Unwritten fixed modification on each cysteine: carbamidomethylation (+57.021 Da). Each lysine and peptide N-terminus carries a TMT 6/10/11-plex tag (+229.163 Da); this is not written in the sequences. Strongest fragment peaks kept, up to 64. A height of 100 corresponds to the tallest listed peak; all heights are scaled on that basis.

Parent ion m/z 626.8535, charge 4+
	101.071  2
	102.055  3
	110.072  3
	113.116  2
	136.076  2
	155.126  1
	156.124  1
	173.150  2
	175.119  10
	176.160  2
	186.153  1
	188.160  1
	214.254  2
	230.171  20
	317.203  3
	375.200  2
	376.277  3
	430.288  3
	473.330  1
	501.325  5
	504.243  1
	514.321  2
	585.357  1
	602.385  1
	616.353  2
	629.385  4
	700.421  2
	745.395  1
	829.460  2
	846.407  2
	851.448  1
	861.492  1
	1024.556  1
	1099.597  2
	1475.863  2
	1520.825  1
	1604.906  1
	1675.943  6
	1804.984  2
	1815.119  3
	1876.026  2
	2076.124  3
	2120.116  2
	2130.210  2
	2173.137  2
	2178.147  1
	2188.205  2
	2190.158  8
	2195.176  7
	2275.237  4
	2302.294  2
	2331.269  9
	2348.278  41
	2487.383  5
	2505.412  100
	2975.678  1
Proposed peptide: SLAQAEAEKQKEEAER 99%
Modified residues: only the fixed ones; Theoretical neutral mass: 2503.3851 Da; Matched intensity: 25%
Fragment matches:
y1 175.12
y3 375.20
y4 504.24
y8 1475.86
y9 1604.91
y10 1675.94
y11 1804.98
y12 1876.03
y15 2188.21
b1 317.20
b2 430.29
b3 501.33
b4 629.39
b5 700.42
b6 829.46
b13 2130.21
a3 473.33
imm. Q 101.07
imm. E 102.06
cleaved tag 230.17

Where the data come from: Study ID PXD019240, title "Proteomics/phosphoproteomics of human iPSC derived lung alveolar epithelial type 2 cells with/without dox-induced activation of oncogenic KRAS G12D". The sample analysed here came from Homo sapiens. Sample conditions: strain: iPSC line with NKX2-1 GFP and SFTPC tdTomato reporters; material: iPSC-derived alveolar epithelial type 2 cells; genotype: doxycycline-inducible KRAS G12D in AAVS1; extract: whole proteome; tmt mix: doxycycline vs vehicle. Proteins were subjected to digestion with trypsin. The mass spectrometer was Q Exactive HF-X. Where isotope peaks gave a fragment's charge, it was converted to its singly charged m/z.